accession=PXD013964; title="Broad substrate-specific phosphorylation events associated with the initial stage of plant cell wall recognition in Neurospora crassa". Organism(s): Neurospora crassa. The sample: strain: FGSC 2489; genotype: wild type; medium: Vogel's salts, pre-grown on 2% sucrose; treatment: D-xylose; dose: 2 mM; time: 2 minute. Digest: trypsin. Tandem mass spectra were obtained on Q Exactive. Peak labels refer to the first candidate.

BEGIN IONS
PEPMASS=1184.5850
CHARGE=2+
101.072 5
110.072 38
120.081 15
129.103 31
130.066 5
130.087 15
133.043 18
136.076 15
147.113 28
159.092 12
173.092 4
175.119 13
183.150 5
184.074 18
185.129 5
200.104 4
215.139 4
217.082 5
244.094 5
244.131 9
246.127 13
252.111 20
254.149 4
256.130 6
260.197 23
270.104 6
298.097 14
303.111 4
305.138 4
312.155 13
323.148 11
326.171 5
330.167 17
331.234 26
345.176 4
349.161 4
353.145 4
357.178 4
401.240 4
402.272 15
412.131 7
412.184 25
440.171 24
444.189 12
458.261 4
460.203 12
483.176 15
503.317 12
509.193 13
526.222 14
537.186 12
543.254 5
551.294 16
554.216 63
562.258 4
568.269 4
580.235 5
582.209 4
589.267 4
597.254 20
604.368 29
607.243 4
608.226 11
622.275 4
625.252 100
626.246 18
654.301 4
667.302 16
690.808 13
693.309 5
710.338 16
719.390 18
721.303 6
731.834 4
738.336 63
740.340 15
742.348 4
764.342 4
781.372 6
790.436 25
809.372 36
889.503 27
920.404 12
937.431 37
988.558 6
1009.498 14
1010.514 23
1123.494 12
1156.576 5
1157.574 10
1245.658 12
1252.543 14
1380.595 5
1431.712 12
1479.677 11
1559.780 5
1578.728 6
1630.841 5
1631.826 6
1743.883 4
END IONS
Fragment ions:
147.113 → y1 +K
260.197 → y2 +L
331.234 → y3 +A
402.272 → y4 +A
503.317 → y5 +T
604.368 → y6 +T
719.390 → y7 +D
790.436 → y8 +A
889.503 → y9 +V
988.558 → y10 +V
1245.658 → y12 +EQ
1559.780 → y14 +QW
1630.841 → y15 +A
303.111 → b3 +AAC[Carbamidomethyl]
440.171 → b4 +H
554.216 → b5 +N
625.252 → b6 +A
738.336 → b7 +L
809.372 → b8 +A
937.431 → b9 +Q
1123.494 → b10 +W
1252.543 → b11 +E
1380.595 → b12 +Q
690.808 → b12++
1479.677 → b13 +V
740.340 → b13++
1578.728 → b14 +V
129.103 → y1-H2O
130.087 → y1-NH3
537.186 → b5-NH3
607.243 → b6-H2O
608.226 → b6-NH3
721.303 → b7-NH3
920.404 → b9-NH3
731.834 → b13-NH3++
781.372 → b14-NH3++
526.222 → a5
597.254 → a6
710.338 → a7
173.092 → internal TA
185.129 → internal AL
200.104 → internal AQ
217.082 → internal DT
244.131 → internal TAA
252.111 → internal HN
270.104 → internal C[Carbamidomethyl]H-CO
298.097 → internal C[Carbamidomethyl]H
323.148 → internal HNA
345.176 → internal TTAA
357.178 → internal EQV
444.189 → internal QWE
483.176 → internal AC[Carbamidomethyl]HN
543.254 → internal WEQV
101.072 → imm Q
110.072 → imm H
133.043 → imm C(cam)
159.092 → imm W
Proposed peptide: AAC[Carbamidomethyl]HNALAQWEQVVADTTAALK
Conf.: 0.99
Alternative assignments: nothing close
Modifications: carbamidomethylation on C3
Molecular formula: C102H162N30O33S
Theoretical neutral mass: 2367.1641 Da
Error: -3.7 ppm
Explained intensity: 72%
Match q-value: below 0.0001
Order not shown by the fragments: A1-C3